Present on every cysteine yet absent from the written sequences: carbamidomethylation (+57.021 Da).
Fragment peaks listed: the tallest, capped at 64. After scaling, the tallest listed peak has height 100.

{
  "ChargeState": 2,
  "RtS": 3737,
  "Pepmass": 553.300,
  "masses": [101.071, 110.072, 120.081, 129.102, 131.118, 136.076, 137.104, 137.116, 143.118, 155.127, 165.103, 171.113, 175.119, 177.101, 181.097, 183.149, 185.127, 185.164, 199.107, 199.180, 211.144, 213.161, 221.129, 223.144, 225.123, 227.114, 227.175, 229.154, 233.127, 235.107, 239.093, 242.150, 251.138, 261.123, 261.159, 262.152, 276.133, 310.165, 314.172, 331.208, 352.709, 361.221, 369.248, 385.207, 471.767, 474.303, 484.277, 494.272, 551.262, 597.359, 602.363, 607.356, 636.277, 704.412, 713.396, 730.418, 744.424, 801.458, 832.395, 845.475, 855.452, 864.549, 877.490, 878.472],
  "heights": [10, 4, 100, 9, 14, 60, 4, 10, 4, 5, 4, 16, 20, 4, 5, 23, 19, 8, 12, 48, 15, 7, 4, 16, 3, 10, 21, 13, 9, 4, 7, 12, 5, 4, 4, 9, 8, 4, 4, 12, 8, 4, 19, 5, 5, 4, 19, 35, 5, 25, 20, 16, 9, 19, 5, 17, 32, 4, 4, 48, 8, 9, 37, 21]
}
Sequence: YPTFIDALR[Label:13C(6)15N(4)]
ID confidence: 99%
Chemical formula: C46[13C]6H78N8[15N]4O14
Calculated mass: 1104.5843 Da
Explained intensity: 37%
Backbone bonds with an ion: 7 of 8
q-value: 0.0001
Taxon: Homo sapiens
Measured neutral mass: 1104.585 Da
Interpreted peaks: imm F at 120.081, imm Y at 136.076, y1 at 185.127, a2 at 233.127, b2 at 261.123, y3 at 369.248, y8++ at 471.767, y4 at 484.277, y5 at 597.359, y6 at 744.424, y7 at 845.475

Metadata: The sample material stems from Homo sapiens. Experimental condition: strain: HEK293T; material: nuclear extract pull-down; extract: mononucleosome pull-down, in-gel digest; bait: H2AK119ub1 mononucleosome and unmodified H2A mononucleosome mixed. Proteolysis: trypsin. Acquisition details: instrument Q Exactive, fragmentation HCD.